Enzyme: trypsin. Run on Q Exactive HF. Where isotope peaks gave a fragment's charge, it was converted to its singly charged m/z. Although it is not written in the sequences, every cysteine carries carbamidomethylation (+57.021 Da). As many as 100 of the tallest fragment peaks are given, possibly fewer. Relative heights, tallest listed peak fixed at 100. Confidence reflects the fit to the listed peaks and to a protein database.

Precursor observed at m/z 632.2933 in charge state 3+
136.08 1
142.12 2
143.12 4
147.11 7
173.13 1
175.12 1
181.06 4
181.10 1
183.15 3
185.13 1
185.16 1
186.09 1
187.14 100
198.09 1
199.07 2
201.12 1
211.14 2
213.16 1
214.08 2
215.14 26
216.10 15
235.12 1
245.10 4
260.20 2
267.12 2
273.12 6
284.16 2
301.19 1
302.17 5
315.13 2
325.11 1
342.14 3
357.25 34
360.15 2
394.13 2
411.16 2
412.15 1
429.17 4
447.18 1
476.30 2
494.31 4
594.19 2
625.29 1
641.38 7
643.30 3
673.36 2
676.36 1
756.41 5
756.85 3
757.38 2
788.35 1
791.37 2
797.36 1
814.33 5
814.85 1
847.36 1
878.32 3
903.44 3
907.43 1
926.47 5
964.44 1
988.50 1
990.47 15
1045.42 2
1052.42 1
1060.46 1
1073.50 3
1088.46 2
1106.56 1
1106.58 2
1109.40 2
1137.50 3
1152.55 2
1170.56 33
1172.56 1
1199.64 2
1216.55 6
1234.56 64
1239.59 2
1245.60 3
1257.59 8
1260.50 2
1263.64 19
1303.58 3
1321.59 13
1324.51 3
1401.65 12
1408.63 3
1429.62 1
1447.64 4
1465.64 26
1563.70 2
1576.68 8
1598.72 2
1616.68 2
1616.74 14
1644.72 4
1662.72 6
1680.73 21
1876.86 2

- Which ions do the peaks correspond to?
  [(187.14, "a2"), (1234.56, "y10"), (357.25, "y3"), (1170.56, "y10-CH4SO"), (1465.64, "y13"), (215.14, "b2"), (1680.73, "y15"), (216.10, "internal SQ"), (990.47, "y8"), (1616.74, "y15-CH4SO"), (1321.59, "y11"), (1401.65, "y13-CH4SO"), (1257.59, "y11-CH4SO"), (1576.68, "y14-NH3"), (641.38, "y5"), (147.11, "y1"), (1662.72, "y15-H2O"), (273.12, "internal SQG"), (1216.55, "y10-H2O"), (302.17, "b3"), (756.41, "y6"), (926.47, "y8-CH4SO"), (494.31, "y4"), (1447.64, "y13-H2O"), (245.10, "internal PM(ox)"), (183.15, "internal PI-CO"), (1303.58, "y11-H2O"), (1408.63, "y12"), (903.44, "y7"), (1137.50, "y9"), (1073.50, "y9-CH4SO"), (643.30, "b7-H2O"), (284.16, "b3-H2O"), (211.14, "internal PI"), (360.15, "internal SQGS"), (594.19, "internal PM(ox)SM(ox)D"), (476.30, "y4-H2O"), (260.20, "y2"), (788.35, "y14-H2O 2+"), (797.36, "y14 2+"), (201.12, "internal LS"), (198.09, "internal SQ-H2O"), (235.12, "internal HP"), (186.09, "internal QG"), (173.13, "internal LS-CO")]

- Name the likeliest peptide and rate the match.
  TLSQGSSPM(ox)SM(ox)DFHPIK - 99%

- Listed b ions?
  b2 and b3.

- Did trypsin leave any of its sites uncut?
  No.

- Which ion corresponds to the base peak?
  At m/z 187.14 the ion is a2, which denotes the first 2 residues (TL), charge 1+, minus CO.